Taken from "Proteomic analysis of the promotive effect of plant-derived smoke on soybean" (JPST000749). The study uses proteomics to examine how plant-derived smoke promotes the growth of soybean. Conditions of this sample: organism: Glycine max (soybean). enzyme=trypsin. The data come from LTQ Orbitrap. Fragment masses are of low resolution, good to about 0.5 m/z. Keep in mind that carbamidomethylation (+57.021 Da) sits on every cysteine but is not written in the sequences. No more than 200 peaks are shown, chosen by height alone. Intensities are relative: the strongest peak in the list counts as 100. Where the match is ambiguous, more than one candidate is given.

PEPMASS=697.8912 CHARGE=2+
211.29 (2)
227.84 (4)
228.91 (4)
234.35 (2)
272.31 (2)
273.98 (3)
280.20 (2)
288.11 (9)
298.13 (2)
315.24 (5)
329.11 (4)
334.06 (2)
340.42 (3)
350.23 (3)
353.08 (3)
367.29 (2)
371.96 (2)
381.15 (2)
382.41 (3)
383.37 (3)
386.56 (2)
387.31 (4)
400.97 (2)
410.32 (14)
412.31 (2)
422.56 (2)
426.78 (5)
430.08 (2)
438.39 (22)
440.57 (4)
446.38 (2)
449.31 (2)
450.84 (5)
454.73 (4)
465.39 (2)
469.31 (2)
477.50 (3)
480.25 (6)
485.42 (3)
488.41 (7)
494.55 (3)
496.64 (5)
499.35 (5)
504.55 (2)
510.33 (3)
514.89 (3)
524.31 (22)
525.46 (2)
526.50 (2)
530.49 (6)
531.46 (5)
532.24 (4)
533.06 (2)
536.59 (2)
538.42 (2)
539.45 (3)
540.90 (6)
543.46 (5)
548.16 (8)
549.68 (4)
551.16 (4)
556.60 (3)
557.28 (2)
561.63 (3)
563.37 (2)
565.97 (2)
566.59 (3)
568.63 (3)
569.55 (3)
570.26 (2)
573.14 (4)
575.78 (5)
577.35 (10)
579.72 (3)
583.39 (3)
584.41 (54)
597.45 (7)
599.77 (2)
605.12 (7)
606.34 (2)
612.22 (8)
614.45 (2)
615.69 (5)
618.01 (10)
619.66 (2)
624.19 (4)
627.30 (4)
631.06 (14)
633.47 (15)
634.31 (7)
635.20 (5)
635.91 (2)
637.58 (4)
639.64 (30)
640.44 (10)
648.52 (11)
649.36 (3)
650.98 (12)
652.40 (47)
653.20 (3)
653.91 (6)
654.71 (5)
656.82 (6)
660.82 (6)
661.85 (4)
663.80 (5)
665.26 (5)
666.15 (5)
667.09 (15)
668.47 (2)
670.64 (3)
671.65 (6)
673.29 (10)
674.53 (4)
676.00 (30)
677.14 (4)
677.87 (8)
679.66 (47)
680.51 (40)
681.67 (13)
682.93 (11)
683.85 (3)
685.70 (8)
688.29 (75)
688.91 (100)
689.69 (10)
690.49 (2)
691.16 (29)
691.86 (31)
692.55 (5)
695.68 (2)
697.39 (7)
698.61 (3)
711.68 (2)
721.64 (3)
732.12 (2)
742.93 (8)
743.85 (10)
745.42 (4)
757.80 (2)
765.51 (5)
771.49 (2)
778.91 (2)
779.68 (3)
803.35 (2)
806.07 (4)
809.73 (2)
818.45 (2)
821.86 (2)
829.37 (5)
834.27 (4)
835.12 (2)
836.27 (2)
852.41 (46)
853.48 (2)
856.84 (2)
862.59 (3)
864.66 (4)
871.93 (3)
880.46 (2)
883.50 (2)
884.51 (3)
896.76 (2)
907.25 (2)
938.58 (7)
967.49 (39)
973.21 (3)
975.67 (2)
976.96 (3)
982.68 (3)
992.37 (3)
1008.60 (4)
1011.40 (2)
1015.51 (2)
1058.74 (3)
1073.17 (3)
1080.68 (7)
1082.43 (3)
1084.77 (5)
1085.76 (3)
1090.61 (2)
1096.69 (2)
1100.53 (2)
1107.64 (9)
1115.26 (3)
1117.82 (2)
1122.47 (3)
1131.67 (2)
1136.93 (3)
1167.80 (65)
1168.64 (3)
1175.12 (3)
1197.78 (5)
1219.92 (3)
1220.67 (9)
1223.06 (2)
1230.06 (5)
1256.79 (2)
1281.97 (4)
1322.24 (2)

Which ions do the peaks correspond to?
288.11 y2
298.13 b3-17
315.24 b3
387.31 y3
410.32 b4-18
524.31 y4
525.46 y4 iso1
584.41 y10^2
648.52 y11^2
652.40 y5
688.91 precursor-18^2
765.51 y6
852.41 y7
967.49 y8
1080.68 y9
1107.64 b10
1167.80 y10
1168.64 y10 iso1
1220.67 b11

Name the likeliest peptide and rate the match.
VQSLDSLQHVLR
ID confidence: 99%

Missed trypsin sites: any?
Zero.

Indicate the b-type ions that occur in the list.
b3, b10 and b11.

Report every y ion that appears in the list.
y2, y3, y4, y5, y6, y7, y8, y9, y10 and y11.